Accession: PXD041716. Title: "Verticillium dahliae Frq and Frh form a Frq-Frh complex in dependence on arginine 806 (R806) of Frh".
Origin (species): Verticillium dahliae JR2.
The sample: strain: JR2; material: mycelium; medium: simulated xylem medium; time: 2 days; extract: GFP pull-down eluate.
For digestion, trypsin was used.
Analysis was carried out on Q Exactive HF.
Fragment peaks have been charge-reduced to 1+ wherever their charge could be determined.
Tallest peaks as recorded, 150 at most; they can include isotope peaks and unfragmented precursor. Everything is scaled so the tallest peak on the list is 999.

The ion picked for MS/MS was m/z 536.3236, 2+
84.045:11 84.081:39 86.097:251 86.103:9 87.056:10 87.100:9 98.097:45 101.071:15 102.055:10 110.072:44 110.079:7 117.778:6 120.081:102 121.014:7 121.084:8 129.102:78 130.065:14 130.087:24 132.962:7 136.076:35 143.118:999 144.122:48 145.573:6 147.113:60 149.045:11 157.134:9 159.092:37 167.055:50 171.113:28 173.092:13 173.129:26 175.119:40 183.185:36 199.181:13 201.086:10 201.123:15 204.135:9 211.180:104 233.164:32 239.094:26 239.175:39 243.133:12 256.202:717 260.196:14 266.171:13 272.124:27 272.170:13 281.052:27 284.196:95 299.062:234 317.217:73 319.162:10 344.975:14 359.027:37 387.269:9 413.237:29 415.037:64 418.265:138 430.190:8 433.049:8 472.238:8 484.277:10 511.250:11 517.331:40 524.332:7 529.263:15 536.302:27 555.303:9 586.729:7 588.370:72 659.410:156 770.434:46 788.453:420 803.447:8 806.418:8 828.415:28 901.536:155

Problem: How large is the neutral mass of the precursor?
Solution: 1070.633 Da = 2 × (m/z − 1.00728).

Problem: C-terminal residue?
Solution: The residue is lysine (K).

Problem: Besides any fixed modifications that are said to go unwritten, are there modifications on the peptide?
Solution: Yes, record carbamidomethylation on the N-terminus.

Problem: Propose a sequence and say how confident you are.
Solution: [Carbamidomethyl]-LLEAAVTGLK, probability 0.85 / something unlisted, probability 0.15

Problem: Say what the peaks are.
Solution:
- 147.11: y1
- 260.20: y2
- 317.22: y3
- 418.27: y4
- 517.33: y5
- 588.37: y6
- 659.41: y7
- 788.45: y8
- 901.54: y9
- 171.11: b1
- 284.20: b2
- 413.24: b3
- 484.28: b4
- 555.30: b5
- 129.10: y1-H2O
- 130.09: y1-NH3
- 770.43: y8-H2O
- 143.12: a1
- 256.20: a2
- 173.09: internal EA-CO
- 173.13: internal VT-CO
- 201.09: internal EA
- 201.12: internal VT
- 243.13: internal LE
- 272.12: internal EAA
- 84.05: immonium E-H2O
- 84.08: immonium K-NH3
- 86.10: immonium L/I
- 102.06: immonium E
- 87.10: immonium L/I 13C
- 144.12: a1 13C

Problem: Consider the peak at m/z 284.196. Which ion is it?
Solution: Peak m/z 284.196 -> b2: the first 2 residues (LL), charge 1+.